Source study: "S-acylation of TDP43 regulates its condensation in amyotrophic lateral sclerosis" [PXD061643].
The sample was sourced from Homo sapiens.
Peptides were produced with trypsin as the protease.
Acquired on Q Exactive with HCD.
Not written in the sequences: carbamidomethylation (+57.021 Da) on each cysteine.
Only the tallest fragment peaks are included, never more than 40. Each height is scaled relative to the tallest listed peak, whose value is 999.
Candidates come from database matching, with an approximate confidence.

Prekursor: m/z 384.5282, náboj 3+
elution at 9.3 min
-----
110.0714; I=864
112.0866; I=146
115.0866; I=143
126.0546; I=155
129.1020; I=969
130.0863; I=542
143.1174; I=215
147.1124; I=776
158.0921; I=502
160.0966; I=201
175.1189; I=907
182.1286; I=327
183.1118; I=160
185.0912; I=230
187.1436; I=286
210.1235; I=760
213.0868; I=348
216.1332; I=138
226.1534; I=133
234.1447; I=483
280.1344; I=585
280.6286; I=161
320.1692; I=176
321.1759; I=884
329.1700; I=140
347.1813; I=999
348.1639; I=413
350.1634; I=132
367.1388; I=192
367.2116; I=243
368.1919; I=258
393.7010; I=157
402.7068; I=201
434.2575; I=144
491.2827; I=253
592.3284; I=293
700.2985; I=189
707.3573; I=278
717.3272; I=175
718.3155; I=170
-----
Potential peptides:
1. (-17.03)-QVHPDTGISSK (confidence 99%)
Calculated monoisotopic mass: 1150.5619 Da | Mass error: +0.8 ppm | Matched intensity: 55% | Bonds covered: 8 of 10 | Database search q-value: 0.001 | Neutral mass: 1150.563 Da
Identified fragments:
  110.0714 immonium H
  129.1020 y1-H2O
  130.0863 y1-NH3
  147.1124 y1
  183.1118 a2
  185.0912 internal PD-CO
  213.0868 internal PD
  216.1332 y2-H2O
  234.1447 y2
  280.6286 b5++
  320.1692 a3
  321.1759 y3
  348.1639 b3
  393.7010 y8-H2O++
  402.7068 y8++
  434.2575 y4
  491.2827 y5
  592.3284 y6
  700.2985 b7-H2O
  707.3573 y7
  718.3155 b7